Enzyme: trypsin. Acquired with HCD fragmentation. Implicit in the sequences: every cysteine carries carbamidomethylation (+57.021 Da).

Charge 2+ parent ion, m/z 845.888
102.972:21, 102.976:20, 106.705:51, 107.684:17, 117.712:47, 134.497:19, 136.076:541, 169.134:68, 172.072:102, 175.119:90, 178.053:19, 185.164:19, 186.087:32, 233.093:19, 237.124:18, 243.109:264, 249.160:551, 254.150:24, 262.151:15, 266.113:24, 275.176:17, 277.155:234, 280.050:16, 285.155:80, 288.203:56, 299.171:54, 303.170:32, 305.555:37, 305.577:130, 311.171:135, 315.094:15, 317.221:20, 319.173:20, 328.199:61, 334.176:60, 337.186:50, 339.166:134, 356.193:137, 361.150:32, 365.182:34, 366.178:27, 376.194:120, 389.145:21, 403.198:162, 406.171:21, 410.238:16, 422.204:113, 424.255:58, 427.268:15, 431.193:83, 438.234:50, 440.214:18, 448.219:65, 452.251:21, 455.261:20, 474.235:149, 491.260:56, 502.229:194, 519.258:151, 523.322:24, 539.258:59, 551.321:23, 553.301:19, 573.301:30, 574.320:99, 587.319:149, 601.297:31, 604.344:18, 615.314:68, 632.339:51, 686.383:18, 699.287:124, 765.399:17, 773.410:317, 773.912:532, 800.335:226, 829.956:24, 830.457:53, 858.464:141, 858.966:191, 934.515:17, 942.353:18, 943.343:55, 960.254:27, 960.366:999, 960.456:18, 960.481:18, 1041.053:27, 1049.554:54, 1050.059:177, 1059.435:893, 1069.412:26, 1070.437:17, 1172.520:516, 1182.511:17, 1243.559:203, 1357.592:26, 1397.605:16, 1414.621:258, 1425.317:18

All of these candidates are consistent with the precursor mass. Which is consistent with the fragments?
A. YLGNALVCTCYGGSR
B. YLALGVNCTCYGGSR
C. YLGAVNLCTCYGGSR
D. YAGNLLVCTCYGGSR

(A)

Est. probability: 99%
Peak assignments: 136.076 Y immonium | 172.072 int GN | 175.119 y1 | 186.087 int NA | 243.109 int GNA | 249.160 a2 | 262.151 y2 | 277.155 b2 | 285.155 int LGN | 299.171 int NAL | 319.173 y3 | 334.176 b3 | 356.193 int LGNA | 376.194 y4 | 431.193 b4-NH3 | 448.219 b4 | 474.235 int LVCT | 491.260 a5 | 502.229 b5-NH3 | 519.258 b5 | 539.258 y5 | 604.344 a6 | 615.314 b6-NH3 | 632.339 b6 | 699.287 y6 | 800.335 y7 | 942.353 y8-H2O | 943.343 y8-NH3 | 960.366 y8 | 1059.435 y9 | 1172.520 y10 | 1243.559 y11 | 1357.592 y12 | 1397.605 y13-NH3 | 1414.621 y13